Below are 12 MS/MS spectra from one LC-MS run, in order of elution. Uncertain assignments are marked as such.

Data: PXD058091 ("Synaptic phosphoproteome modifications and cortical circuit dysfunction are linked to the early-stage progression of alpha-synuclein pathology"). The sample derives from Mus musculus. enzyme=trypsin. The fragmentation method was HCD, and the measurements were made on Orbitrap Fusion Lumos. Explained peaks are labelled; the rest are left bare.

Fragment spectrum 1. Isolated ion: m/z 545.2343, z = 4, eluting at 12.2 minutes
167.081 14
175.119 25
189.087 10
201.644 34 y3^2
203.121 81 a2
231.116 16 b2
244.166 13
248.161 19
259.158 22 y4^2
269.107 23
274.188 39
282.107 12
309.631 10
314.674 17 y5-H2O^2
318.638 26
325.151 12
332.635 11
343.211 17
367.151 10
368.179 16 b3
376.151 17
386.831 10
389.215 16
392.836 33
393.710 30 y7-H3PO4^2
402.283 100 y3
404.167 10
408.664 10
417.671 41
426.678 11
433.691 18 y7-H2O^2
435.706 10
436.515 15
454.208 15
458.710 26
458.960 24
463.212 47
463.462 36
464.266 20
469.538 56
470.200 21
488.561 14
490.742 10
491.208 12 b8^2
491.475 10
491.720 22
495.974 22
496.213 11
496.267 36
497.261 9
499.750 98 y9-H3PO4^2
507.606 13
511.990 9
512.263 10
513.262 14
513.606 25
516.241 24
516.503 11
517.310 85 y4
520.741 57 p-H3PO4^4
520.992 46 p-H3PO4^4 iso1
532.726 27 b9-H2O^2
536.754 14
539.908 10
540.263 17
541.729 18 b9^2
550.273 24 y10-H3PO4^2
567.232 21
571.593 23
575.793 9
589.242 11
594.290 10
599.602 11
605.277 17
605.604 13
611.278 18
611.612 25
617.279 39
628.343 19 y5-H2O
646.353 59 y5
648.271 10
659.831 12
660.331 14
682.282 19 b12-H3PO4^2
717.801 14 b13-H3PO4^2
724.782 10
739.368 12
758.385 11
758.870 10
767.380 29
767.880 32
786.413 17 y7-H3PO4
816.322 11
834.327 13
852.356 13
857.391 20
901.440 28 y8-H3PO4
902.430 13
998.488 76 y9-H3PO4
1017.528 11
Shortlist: {"VMHTQC(cam)HSTPDS(ph)AEDVRK": 0.99}
Precursor mass error: +2.3 ppm; Share of listed intensity explained: 41%; Organism: Mus musculus

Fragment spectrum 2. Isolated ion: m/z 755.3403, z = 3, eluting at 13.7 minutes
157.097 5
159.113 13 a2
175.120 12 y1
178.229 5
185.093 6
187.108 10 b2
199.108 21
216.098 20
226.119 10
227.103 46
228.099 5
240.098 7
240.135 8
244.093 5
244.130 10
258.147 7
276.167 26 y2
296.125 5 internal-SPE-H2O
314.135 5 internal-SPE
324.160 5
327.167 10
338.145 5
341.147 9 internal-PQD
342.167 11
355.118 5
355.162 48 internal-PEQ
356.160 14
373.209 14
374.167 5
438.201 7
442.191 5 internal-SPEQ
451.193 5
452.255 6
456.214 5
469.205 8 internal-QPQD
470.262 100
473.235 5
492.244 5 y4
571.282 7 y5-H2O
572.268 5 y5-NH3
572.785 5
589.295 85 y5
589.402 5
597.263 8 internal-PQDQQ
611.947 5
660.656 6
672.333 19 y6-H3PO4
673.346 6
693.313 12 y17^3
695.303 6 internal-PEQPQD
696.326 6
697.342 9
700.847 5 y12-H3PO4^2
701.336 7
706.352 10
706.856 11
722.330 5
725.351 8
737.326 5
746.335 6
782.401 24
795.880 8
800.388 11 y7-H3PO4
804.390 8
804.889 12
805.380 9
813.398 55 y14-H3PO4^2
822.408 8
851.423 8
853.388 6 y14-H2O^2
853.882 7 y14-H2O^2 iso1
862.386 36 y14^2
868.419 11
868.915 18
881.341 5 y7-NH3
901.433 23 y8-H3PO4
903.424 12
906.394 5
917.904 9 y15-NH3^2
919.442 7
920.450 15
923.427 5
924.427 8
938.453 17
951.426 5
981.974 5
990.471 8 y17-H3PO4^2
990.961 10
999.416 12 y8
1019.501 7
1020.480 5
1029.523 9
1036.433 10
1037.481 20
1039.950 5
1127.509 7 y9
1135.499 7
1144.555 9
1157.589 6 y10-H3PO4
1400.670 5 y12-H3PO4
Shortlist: {"VSPEQPQDQQKTQT(ph)PSETR": 0.90}
Precursor mass error: -5.6 ppm; Share of listed intensity explained: 40%; Organism: Mus musculus

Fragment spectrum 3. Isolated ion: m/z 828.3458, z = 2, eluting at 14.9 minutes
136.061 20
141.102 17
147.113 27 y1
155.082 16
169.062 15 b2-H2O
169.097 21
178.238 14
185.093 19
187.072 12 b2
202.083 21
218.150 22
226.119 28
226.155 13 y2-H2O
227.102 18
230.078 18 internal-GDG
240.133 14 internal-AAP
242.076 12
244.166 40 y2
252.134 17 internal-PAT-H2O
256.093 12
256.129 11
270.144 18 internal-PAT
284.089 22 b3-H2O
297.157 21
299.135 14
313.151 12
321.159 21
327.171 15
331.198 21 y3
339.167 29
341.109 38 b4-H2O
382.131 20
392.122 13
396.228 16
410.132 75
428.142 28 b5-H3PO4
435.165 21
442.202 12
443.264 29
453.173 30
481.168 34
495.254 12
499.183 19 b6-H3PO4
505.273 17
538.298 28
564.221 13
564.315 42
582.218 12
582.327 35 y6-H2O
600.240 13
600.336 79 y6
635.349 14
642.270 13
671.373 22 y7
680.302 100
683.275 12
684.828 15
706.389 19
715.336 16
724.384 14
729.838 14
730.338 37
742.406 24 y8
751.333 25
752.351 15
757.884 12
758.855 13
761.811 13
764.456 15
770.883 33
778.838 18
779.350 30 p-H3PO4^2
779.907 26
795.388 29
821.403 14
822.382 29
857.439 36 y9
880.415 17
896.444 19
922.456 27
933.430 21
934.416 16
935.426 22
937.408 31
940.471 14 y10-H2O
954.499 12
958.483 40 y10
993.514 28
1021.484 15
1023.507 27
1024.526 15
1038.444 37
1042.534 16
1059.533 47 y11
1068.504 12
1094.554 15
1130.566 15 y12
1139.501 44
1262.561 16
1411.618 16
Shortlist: {"EGDGS(ph)ATTDAAPATSPK": 0.99}
Precursor mass error: +2.8 ppm; Share of listed intensity explained: 28%; Organism: Mus musculus

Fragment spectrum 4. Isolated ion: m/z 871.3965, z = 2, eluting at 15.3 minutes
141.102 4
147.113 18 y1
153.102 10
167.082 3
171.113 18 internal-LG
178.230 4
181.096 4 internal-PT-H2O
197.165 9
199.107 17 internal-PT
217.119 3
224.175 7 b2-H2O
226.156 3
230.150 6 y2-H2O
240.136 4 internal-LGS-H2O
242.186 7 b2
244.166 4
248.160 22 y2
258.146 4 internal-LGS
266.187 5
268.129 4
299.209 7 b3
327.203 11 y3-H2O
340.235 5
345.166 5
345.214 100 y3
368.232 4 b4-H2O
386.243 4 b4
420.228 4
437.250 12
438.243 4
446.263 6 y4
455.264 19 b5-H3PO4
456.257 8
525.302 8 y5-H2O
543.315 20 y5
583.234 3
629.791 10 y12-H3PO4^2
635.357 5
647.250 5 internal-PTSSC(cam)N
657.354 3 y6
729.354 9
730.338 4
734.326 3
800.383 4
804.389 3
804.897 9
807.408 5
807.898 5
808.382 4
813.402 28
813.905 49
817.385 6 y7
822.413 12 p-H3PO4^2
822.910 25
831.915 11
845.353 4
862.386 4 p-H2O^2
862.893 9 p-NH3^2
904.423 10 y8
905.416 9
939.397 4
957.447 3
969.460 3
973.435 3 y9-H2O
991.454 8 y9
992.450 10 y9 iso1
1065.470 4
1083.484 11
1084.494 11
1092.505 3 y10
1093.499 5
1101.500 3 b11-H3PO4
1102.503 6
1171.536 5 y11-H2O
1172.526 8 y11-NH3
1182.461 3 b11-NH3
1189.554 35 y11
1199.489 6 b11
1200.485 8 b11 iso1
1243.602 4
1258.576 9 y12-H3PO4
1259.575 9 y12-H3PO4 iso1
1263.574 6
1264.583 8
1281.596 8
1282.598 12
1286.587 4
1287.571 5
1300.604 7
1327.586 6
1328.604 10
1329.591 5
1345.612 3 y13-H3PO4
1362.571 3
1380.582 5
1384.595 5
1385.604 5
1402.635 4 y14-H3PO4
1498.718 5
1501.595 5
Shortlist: {"KLGSS(ph)PTSSC(cam)NPTPTK": 0.99}
Precursor mass error: +1.8 ppm; Share of listed intensity explained: 53%; Organism: Mus musculus

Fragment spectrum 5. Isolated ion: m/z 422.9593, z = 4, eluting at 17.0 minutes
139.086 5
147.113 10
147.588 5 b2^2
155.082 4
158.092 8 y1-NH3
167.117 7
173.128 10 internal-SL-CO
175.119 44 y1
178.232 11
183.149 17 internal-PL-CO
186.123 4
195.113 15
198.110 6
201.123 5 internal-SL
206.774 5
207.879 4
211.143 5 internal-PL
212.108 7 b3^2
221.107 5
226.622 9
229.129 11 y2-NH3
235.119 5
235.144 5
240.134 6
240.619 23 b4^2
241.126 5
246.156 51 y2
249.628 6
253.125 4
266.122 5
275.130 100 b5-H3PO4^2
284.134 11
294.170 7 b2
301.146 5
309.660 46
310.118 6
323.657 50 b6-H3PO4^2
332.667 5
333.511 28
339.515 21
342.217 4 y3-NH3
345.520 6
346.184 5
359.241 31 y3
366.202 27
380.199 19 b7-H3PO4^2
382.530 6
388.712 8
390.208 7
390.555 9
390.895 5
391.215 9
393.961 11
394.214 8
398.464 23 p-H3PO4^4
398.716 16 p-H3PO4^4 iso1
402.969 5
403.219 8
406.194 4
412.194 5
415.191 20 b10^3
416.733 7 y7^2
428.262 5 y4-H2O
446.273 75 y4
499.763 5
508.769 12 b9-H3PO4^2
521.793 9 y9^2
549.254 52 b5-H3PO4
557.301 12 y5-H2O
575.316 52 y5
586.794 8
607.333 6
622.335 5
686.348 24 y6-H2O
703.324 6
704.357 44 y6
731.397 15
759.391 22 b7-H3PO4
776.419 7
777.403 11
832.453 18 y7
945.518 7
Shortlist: {"HREGS(ph)PLKEESLAR": 0.99}
Precursor mass error: +2.2 ppm; Share of listed intensity explained: 64%; Organism: Mus musculus

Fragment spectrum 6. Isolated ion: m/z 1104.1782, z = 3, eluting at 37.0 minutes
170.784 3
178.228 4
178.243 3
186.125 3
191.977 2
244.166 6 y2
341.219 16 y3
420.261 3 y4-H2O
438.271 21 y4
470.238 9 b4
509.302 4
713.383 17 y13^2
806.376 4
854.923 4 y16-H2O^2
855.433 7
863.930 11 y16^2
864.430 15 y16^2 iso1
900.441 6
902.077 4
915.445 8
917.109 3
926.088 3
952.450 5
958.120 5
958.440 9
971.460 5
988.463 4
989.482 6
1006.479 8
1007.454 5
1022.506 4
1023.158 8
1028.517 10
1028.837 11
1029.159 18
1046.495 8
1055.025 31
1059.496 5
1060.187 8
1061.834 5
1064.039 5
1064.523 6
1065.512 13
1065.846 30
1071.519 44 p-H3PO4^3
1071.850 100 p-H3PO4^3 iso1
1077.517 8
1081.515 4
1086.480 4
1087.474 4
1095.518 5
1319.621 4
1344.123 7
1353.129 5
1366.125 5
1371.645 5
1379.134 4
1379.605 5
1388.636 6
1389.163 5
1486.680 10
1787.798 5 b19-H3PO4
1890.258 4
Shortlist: {"ESPRPPAAAEAPAGS(ph)DGEDGGRRDFVEAPPPK": 0.70, "ES(ph)PRPPAAAEAPAGSDGEDGGRRDFVEAPPPK": 0.20}
Organism: Mus musculus

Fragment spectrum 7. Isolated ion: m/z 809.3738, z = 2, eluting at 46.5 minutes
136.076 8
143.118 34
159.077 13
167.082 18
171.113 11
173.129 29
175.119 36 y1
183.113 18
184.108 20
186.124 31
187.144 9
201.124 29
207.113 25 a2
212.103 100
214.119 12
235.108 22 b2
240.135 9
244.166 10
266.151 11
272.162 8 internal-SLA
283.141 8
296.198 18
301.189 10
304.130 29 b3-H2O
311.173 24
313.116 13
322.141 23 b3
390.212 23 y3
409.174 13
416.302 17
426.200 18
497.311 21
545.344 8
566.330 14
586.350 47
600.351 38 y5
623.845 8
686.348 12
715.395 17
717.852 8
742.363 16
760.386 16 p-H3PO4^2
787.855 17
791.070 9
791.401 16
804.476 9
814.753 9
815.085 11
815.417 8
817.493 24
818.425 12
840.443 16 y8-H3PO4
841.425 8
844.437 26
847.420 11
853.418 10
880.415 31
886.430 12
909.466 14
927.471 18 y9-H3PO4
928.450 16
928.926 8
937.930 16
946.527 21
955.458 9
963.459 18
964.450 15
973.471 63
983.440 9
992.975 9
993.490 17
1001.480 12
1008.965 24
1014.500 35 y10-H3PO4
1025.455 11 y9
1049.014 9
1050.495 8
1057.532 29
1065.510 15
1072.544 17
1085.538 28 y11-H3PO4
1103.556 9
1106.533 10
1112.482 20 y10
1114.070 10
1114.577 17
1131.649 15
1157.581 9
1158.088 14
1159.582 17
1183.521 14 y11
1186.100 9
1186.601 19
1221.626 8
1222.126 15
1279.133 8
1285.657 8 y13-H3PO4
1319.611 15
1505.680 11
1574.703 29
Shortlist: {"SFSLASSGNS(ph)PISQR": 0.80, "SFSLASS(ph)GNSPISQR": 0.10}
Organism: Mus musculus

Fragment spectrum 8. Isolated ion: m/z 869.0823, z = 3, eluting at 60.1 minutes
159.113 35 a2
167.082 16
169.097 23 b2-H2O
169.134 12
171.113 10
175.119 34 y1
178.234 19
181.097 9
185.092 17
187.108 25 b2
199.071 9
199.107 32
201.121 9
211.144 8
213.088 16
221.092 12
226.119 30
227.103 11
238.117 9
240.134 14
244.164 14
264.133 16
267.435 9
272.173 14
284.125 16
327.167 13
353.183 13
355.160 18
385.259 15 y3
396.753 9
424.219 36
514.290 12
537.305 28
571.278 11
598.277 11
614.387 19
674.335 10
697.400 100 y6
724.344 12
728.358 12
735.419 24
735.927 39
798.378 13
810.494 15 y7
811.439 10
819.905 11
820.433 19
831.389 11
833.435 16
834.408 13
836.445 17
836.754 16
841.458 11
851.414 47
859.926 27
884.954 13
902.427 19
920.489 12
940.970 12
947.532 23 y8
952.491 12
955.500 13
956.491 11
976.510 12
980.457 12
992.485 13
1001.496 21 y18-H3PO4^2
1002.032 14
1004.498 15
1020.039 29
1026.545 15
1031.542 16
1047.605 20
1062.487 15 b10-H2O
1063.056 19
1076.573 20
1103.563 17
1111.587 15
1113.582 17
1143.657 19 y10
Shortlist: {"SVYGVTDETQSQS(ph)PVHIPSQPIR": 0.75, "SVYGVTDETQS(ph)QSPVHIPSQPIR": 0.10, "none of these": 0.15}
Organism: Mus musculus

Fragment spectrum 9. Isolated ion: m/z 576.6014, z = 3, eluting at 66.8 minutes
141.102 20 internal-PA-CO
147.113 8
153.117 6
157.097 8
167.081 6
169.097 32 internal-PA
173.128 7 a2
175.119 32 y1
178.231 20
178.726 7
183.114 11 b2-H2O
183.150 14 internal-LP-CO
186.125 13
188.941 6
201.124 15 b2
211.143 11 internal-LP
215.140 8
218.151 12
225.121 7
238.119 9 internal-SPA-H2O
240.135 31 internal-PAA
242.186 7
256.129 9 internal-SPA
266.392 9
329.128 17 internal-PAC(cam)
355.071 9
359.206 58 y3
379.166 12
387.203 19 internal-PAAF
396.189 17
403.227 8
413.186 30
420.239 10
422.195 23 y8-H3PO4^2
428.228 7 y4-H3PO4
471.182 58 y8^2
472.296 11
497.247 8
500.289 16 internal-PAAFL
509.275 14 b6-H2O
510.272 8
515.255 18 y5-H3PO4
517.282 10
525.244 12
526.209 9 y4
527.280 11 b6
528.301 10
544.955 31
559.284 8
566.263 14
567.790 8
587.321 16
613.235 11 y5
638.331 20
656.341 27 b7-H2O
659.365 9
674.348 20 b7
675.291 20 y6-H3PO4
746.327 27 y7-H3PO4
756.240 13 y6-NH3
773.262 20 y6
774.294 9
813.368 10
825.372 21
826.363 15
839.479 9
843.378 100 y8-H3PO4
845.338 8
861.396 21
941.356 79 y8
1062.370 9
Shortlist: {"LSSPAAFLPAC(cam)SS(ph)PSR": 0.98}
Precursor mass error: +4.3 ppm; Share of listed intensity explained: 62%; Organism: Mus musculus

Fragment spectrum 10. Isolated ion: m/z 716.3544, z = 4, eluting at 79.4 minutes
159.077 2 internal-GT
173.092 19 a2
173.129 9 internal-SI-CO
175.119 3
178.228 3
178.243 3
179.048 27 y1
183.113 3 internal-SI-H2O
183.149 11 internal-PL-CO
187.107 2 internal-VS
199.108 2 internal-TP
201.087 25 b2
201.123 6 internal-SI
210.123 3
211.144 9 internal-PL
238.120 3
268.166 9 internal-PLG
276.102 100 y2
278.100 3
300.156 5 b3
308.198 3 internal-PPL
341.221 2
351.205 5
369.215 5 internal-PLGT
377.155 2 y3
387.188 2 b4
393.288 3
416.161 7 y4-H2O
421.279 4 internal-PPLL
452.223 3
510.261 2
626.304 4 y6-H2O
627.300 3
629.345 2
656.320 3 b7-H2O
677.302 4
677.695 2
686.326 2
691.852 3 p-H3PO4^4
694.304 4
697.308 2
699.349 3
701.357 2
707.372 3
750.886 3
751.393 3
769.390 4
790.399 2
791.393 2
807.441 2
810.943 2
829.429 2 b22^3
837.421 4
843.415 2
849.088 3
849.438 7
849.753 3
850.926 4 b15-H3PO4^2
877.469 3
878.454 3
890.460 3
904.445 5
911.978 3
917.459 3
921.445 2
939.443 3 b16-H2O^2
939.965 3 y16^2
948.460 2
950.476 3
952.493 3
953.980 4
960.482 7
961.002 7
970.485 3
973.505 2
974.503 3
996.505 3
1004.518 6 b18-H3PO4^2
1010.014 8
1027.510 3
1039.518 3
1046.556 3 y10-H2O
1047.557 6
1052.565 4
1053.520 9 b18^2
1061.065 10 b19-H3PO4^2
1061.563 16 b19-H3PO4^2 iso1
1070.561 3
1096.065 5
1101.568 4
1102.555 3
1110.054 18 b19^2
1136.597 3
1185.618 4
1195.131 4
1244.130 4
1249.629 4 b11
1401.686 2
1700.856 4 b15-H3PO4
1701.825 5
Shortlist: {"AEVSSSIYFHKPRES(ph)PPLLPLGTPC(cam)": 0.85, "none of these": 0.15}
Precursor mass error: +2.2 ppm; Share of listed intensity explained: 61%; Organism: Mus musculus

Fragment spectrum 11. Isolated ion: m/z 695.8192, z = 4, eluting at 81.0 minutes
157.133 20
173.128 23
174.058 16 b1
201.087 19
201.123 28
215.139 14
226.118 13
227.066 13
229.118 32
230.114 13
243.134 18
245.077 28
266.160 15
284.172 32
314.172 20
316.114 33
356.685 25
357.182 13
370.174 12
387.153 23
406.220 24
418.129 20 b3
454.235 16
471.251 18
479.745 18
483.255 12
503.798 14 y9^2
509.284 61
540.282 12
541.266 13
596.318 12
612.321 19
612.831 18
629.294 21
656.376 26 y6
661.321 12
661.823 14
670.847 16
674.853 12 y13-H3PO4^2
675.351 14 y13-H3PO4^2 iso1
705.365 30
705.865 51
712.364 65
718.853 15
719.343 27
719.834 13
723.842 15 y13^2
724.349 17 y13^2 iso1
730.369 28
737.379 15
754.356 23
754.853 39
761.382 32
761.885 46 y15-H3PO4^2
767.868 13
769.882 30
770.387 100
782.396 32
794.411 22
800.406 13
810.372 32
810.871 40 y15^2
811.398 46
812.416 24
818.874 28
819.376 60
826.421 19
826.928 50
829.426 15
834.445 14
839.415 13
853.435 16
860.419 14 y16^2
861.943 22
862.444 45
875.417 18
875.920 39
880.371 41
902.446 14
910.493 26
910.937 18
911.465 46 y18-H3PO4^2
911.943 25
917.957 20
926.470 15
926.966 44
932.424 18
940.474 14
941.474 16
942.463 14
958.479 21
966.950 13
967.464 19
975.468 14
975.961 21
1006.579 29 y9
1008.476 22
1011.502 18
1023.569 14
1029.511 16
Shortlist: {"(ac)-MEDIDQSSLVSSSADS(ph)PPRPPPAFK": 0.65, "(ac)-MEDIDQSSLVSSS(ph)ADSPPRPPPAFK": 0.25}
Organism: Mus musculus

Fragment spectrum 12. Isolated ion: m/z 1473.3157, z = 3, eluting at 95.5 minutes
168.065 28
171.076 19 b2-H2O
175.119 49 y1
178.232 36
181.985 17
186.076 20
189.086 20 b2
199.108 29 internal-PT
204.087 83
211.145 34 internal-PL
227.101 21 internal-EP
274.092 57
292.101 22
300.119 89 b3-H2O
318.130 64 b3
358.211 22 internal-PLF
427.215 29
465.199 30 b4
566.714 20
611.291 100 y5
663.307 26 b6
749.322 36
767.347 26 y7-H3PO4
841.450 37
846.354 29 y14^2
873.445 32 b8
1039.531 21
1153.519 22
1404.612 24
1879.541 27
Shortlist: {"TSEFPTPLFSGPLEPVAC(cam)GSVISEGS(ph)PLTEQEESS(ph)PSHDR": 0.20, "TSEFPTPLFS(ph)GPLEPVAC(cam)GSVISEGSPLTEQEESS(ph)PSHDR": 0.15, "TSEFPTPLFSGPLEPVAC(cam)GS(ph)VISEGSPLTEQEESS(ph)PSHDR": 0.05, "TSEFPTPLFSGPLEPVAC(cam)GSVIS(ph)EGSPLTEQEESS(ph)PSHDR": 0.05, "none of these": 0.55}